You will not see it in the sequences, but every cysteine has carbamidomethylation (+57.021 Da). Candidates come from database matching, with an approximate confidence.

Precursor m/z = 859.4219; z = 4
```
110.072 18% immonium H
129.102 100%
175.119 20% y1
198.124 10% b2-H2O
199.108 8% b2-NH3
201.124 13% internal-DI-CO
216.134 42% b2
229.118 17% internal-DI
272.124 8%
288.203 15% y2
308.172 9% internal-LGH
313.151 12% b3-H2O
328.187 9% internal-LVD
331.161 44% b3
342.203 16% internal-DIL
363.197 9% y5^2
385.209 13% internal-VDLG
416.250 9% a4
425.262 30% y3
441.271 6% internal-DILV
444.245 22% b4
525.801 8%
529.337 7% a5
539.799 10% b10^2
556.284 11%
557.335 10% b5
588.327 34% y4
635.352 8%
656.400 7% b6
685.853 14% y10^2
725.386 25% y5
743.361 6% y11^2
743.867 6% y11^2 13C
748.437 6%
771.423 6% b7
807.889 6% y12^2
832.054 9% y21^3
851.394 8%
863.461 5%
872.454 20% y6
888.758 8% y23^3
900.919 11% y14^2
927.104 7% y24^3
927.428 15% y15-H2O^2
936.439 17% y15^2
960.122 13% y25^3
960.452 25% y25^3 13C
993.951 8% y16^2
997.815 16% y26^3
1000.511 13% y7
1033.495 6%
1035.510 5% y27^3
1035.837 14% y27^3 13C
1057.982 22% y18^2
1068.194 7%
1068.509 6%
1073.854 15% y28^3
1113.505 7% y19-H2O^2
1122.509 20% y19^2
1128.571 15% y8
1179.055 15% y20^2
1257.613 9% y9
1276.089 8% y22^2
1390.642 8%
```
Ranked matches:
1. SKDILVDLGHLEGADAGEEDLEQQFHYHLR, 99%
Modified residues: none; Elemental formula: C150H228N42O51; Theoretical neutral mass: 3433.6539 Da; Mass error: +1.3 ppm; Backbone bonds with an ion: 26 of 29; Order not shown by the fragments: S1-K2, G13-A14, G17-E18

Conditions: Sample conditions: run type: standard. Fragmentation used: HCD. The sample consists of synthetic peptides.